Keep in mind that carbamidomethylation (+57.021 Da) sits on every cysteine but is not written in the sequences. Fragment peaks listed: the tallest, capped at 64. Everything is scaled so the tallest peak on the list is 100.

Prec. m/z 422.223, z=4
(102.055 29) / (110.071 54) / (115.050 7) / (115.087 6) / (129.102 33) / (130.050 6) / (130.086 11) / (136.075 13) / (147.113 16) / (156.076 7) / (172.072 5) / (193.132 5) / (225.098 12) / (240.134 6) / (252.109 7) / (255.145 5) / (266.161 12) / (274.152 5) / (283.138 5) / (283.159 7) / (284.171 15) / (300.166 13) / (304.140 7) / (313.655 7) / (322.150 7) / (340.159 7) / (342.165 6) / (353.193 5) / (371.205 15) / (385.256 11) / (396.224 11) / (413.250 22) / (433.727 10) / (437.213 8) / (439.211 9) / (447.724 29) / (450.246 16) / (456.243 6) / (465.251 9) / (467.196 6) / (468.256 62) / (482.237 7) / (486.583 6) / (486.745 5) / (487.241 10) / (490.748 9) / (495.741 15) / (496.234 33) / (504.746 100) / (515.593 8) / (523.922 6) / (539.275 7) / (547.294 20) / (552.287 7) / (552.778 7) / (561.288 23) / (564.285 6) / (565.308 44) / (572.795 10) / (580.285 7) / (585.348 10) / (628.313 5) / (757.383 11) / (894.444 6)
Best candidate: KGNIETNHNLPPSHK 0.99
Molecular formula: C72H116N24O23
Share of listed intensity explained: 81%
Cleavages seen: 11 of 14
Source protein: Isocitrate dehydrogenase [NAD] subunit gamma, mitochondrial (IDH3G, P51553)
Taxon: Homo sapiens
Observed mass: 1684.863 Da
Specificity: one end was not made by the enzyme
Residues the ladder does not order: K1-N3, T6-N7
Ions assigned:
  102.06 E immonium
  110.07 H immonium
  129.10 y1-H2O
  130.09 y1-NH3
  147.11 y1
  172.07 int. GN
  225.10 int. SH
  252.11 int. NH
  266.16 y2-H2O
  274.15 y5-H2O^2
  283.14 b3-NH3
  283.16 y5^2
  284.17 y2
  300.17 b3
  304.14 int. PSH-H2O
  322.15 int. PSH
  353.19 y3-H2O
  371.21 y3
  385.26 a4
  396.22 b4-NH3
  413.25 b4
  439.21 b8-NH3^2
  447.72 b8^2
  450.25 y4-H2O
  456.24 y8-H2O^2
  465.25 y8^2
  467.20 int. TNHN
  468.26 y4
  495.74 b9-H2O^2
  496.23 b9-NH3^2
  504.75 b9^2
  547.29 y5-H2O
  552.29 b10-H2O^2
  552.78 b10-NH3^2
  561.29 b10^2
  564.29 y10-NH3^2
  565.31 y5
  572.80 y10^2
  628.31 y11-H2O^2
  757.38 b7
  894.44 b8

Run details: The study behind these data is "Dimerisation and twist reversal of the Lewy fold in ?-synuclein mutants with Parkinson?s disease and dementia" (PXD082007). In terms of species, the sample is from Homo sapiens. Recorded for this sample: material: brain; extract: sarkosyl-insoluble fraction; method: label-free LC-MS/MS, Q Exactive Plus. The digesting enzyme was trypsin. These are HCD spectra.